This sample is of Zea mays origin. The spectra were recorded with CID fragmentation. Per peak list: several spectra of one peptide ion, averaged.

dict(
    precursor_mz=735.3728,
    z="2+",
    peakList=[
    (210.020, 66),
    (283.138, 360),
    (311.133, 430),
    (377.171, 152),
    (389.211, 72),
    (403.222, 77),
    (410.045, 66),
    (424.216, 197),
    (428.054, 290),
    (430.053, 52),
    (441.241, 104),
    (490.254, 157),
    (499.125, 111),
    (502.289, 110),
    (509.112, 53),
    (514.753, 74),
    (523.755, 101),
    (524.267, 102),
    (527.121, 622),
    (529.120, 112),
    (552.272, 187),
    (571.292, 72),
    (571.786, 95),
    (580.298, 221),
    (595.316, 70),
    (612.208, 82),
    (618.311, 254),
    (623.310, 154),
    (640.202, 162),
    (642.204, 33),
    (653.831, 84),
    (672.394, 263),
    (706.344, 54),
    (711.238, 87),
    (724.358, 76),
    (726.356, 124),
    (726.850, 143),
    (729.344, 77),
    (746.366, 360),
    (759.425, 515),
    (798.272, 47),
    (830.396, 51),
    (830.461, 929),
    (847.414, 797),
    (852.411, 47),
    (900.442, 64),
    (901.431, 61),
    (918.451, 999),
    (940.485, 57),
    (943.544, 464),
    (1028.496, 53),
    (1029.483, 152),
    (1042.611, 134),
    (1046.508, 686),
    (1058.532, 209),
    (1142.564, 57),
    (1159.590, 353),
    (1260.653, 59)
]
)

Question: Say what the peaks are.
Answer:
- a2, 283.138
- b2, 311.133
- y3, 377.171
- int. FLQ, 389.211
- b3, 424.216
- y4, 490.254
- y9-H2O²⁺, 514.753
- y9²⁺, 523.755
- b4, 552.272
- y10-H2O²⁺, 571.292
- y10-NH3²⁺, 571.786
- y10²⁺, 580.298
- a5, 595.316
- y5, 618.311
- b5, 623.310
- y11²⁺, 653.831
- b6-H2O, 706.344
- b6, 724.358
- precursor-H2O²⁺, 726.356
- precursor-NH3²⁺, 726.850
- y6-NH3, 729.344
- y6, 746.366
- y7, 847.414
- b7, 852.411
- y8-H2O, 900.442
- y8-NH3, 901.431
- y8, 918.451
- y9-H2O, 1028.496
- y9-NH3, 1029.483
- y9, 1046.508
- y10-NH3, 1142.564
- y10, 1159.590

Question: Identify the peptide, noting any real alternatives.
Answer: YFLQATQQLSDR, 99%

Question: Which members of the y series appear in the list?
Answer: y3, y4, y5, y6, y7, y8, y9, y10 and y11.

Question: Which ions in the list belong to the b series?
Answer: b2, b3, b4, b5, b6 and b7.

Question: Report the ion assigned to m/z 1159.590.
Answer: Peak at m/z 1159.590, assigned y10: the last 10 residues (LQATQQLSDR), charge 1+.